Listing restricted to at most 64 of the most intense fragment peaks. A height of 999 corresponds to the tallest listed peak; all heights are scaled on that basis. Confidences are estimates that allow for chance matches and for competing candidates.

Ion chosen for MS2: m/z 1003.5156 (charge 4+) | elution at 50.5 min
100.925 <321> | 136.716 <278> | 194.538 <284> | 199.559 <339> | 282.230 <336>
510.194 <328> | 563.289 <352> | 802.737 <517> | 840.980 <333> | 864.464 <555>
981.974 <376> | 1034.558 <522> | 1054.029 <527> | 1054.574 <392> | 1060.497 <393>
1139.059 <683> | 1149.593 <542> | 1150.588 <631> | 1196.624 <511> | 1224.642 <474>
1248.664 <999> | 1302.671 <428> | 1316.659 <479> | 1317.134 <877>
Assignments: 563.29: y5 | 864.46: y8 +STI | 1034.56: y10 +GL | 1149.59: y11 +D | 1248.66: y12 +V | 1196.62: b10 | 1139.06: b20 2+ | 1316.66: b24-H2O 2+ | 1317.13: b24-NH3 2+ | 1150.59: y11 13C
What it could be:
  LKGYLEYTDLPLVSHDFNGNQASSIVDGLSTIMLGDK (tentative, 60%)

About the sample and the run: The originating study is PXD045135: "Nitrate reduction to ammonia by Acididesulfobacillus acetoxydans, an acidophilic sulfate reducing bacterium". Source species: Acididesulfobacillus acetoxydans. Recorded for this sample: strain: DSM 29876; material: cells; medium: anoxic basal medium with glycerol and yeast extract; time: mid-exponential phase; treatment: nitrate as electron acceptor (20 mM nitrate). The sample was digested using trypsin. Instrument = Orbitrap Exploris 480; fragmentation = HCD.